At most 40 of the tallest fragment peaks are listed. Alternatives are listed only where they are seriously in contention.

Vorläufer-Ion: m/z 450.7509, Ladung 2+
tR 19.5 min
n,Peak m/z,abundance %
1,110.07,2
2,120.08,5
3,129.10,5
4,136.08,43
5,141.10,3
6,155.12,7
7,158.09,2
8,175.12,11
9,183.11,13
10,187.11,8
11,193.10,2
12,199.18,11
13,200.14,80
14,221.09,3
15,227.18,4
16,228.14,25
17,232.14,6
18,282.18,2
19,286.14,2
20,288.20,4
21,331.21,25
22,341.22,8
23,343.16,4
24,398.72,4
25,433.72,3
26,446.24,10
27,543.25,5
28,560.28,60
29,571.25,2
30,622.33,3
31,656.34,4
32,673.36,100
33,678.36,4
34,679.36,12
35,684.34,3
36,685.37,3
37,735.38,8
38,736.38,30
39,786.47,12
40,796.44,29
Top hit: NLLNDVGR
Confidence: 99%
Other candidates: none found
Modified residues: none
Elemental formula: C37H65N13O13
Theoretical neutral mass: 899.4825 Da
Mass error: +5.3 ppm
Backbone bonds with an ion: 6 of 7
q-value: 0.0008
Protein match: DsrE/DsrF-like family (DEACI_1552, A0A8S0W884)
Precursor neutral mass: 899.487 Da
Order not shown by the fragments: N1-L2
Assigned peaks: 673.36 is y6+; 200.14 is a2+; 560.28 is y5+; 331.21 is y3+; 228.14 is b2+; 199.18 is LL-CO internal; 175.12 is y1+; 446.24 is y4+; 341.22 is b3+; 232.14 is y2+; 543.25 is y5-NH3+; 656.34 is y6-NH3+; 343.16 is LND internal; 227.18 is LL internal; 158.09 is y1-NH3+

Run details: The sample was sourced from Acididesulfobacillus acetoxydans. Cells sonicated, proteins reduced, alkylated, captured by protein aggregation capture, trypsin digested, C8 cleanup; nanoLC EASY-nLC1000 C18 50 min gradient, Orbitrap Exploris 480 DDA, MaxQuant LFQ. Sample conditions: strain: DSM 29876; material: cells; medium: anoxic basal medium with glycerol and yeast extract; time: mid-exponential phase; treatment: nitrate as electron acceptor (20 mM nitrate). Proteolysis: trypsin. The measurements used Orbitrap Exploris 480 as the mass spectrometer and HCD for fragmentation.